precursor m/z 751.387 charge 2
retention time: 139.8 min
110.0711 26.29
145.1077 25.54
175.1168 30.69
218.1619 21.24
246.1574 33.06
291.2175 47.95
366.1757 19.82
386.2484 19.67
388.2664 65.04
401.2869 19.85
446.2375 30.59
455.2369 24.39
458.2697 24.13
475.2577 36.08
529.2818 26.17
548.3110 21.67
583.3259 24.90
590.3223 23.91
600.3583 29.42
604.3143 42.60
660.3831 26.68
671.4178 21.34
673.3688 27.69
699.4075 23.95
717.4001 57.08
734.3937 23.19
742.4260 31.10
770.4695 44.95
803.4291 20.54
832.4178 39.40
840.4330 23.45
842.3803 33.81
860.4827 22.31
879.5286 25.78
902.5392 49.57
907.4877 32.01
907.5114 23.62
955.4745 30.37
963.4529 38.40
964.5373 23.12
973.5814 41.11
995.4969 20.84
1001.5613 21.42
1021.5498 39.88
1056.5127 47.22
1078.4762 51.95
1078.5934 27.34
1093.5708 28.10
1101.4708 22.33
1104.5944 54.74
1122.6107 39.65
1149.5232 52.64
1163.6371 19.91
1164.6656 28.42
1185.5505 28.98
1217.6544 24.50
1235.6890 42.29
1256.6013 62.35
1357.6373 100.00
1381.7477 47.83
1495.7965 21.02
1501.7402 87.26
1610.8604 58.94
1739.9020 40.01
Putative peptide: (itraq4)-TAETIC(mmts)YEILR
P(correct): 99%
Modified residues: an iTRAQ 4-plex tag on the N-terminus and methylthio (MMTS) blocking on C6; Chemical formula: C62[13C]3H108N15[15N]O20S2; Calculated monoisotopic mass: 1500.7438 Da; Share of listed intensity explained: 17%; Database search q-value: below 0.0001; Observed mass: 1500.759 Da; Order taken from the database: C6-E8
Fragment ions: 175.1168: y1+ | 401.2869: y3+ | 842.3803: y6+ | 955.4745: y7+ | 1056.5127: y8+ | 1185.5505: y9+ | 1256.6013: y10+ | 246.1574: b1+ | 446.2375: b3+ | 1101.4708: b8+ | 218.1619: a1+ | 145.1077: cleaved tag

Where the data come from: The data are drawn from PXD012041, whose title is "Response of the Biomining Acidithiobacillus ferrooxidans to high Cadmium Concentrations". Derived from Acidithiobacillus ferrooxidans ATCC 53993. Recorded for this sample: strain: ATCC 53993; material: cells; itraq mix: control (114), adapted to 100 mM CdSO4 (115), 60 min shock in 75 mM CdSO4 (116). The peptides come from proteins digested with trypsin. The peptides were measured on TripleTOF 5600.